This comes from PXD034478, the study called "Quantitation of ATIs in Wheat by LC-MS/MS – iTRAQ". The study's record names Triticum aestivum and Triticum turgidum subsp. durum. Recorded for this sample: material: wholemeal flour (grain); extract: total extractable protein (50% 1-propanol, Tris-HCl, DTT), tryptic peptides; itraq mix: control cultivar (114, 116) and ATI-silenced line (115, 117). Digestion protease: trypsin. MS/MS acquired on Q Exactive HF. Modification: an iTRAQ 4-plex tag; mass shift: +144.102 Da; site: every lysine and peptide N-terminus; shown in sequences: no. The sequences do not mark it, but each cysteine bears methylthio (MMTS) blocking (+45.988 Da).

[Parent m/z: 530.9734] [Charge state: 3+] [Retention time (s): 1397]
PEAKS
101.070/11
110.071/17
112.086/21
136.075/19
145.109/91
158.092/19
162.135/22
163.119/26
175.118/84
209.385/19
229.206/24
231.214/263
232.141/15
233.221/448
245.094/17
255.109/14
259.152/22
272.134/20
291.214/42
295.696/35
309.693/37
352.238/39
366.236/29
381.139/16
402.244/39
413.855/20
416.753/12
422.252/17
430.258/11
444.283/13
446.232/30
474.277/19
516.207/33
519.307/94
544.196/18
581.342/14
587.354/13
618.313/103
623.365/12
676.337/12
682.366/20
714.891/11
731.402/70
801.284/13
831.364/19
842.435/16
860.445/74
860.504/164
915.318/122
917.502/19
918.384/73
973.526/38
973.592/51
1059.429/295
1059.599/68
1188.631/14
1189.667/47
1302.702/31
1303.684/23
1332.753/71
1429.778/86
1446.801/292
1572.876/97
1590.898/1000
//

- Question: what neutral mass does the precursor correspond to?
  The neutral mass is 1589.898 Da, from (m/z − 1.00728) × 3.

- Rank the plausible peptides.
  NSKIEISELNR (confidence 99%)

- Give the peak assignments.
  175.12 [y1]; 402.24 [y3]; 618.31 [y5]; 731.40 [y6]; 860.45 [y7]; 973.53 [y8]; 623.37 [y9 2+]; 1332.75 [y10]; 259.15 [b1]; 309.69 [b3 2+]; 366.24 [b4 2+]; 860.50 [b5]; 973.59 [b6]; 1189.67 [b8]; 158.09 [y1-NH3]; 272.13 [y2-NH3]; 842.44 [y7-H2O]; 1590.90 [precursor]; 112.09 [imm(R-NH3)]; 145.11 [tag ion]

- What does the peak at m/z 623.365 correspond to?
  Peak m/z 623.365 -> y9 2+: the last 9 residues (KIEISELNR), charge 2+.

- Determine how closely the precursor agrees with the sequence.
  Error in ppm: +0.2 (calculated m/z 530.9733).